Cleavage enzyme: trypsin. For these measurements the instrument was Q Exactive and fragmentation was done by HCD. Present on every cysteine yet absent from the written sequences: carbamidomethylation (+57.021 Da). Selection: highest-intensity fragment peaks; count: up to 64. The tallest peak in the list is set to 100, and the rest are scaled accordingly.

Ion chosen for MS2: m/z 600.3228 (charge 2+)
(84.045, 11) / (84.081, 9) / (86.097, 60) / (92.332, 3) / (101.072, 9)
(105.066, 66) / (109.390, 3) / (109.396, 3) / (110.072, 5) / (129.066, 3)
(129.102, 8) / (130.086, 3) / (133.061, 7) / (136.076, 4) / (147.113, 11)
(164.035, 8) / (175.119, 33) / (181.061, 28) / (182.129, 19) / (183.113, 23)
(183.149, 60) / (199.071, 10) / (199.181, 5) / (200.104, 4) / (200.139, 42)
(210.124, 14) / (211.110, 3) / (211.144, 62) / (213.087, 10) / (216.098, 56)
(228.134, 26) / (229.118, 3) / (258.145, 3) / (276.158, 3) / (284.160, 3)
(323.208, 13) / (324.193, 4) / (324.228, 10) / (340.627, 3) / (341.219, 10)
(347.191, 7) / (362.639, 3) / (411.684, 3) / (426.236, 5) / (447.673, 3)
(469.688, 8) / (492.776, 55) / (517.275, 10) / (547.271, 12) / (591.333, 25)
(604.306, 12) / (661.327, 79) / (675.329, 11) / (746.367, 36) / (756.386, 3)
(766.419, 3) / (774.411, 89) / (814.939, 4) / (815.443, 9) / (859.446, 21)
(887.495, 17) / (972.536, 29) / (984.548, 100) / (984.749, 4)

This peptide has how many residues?
Residues: 11.

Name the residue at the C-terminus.
Residue: arginine (R).

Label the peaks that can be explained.
  984.55 y_9+
  774.41 y_7+
  661.33 y_6+
  211.14 internal-PL
  86.10 Imm-L/I
  183.15 internal-PL-CO
  216.10 b_2+
  492.78 y_9++
  175.12 y_1+
  887.50 y_8+
  604.31 y_5+
  84.05 Imm-Q-NH3
  324.23 internal-PLL
  517.28 y_4+
  199.07 b_2-NH3+
  101.07 Imm-Q
  426.24 b_4+
  258.15 internal-LGS

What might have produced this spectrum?
SQPLLGSVQDR (prob. 0.99)
Probably mixed in: QVLLAQAEAEK/2 at m/z 600.34, with y_1+ 147.11, b_2+ 228.13, y_2+ 276.16, b_3+ 341.22, y_3+ 347.19, y_5+ 547.27, y_6+ 675.33, y_7+ 746.37, y_9+ 972.54